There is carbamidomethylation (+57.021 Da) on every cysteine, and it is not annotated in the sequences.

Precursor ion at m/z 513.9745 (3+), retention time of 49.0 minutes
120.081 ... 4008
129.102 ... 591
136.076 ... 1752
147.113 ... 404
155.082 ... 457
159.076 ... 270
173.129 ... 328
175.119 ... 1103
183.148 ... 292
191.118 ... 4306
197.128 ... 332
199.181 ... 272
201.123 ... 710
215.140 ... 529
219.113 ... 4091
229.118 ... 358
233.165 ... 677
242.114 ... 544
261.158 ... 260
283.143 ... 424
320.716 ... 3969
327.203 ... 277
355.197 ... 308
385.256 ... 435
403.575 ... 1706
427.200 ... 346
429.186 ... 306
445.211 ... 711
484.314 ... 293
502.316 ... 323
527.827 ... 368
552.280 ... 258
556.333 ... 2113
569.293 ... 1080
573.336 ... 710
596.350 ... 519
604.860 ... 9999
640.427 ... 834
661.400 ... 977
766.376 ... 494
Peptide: AFLPGSLVDVRPIR
Match probability: 0.99
Also possible: nothing close
PTMs: none; Molecular formula: C71H118N20O18; Monoisotopic mass: 1538.8933 Da; Share of listed intensity explained: 81%; Bond coverage: 7 of 13; Precursor neutral mass: 1538.902 Da
Peaks accounted for: 604.860 is y11^2, 191.118 is a2, 219.113 is b2, 120.081 is F immonium, 320.716 is y5^2, 556.333 is y10^2, 403.575 is y11^3, 175.119 is y1, 569.293 is internal PGSLVD, 661.400 is y12^2, 640.427 is y5, 201.123 is internal SL, 233.165 is internal FL-28, 242.114 is internal PGS, 596.350 is y11-17^2, 155.082 is internal PG, 385.256 is y3, 527.827 is y9^2, 173.129 is internal SL-28, 355.197 is internal LPGS, 261.158 is internal FL

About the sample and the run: Conditions of this sample: organism: Turritopsis sp; material: early stolon; treatment: mechanical injury. The proteins were cleaved with trypsin. These are HCD spectra acquired on LTQ Orbitrap.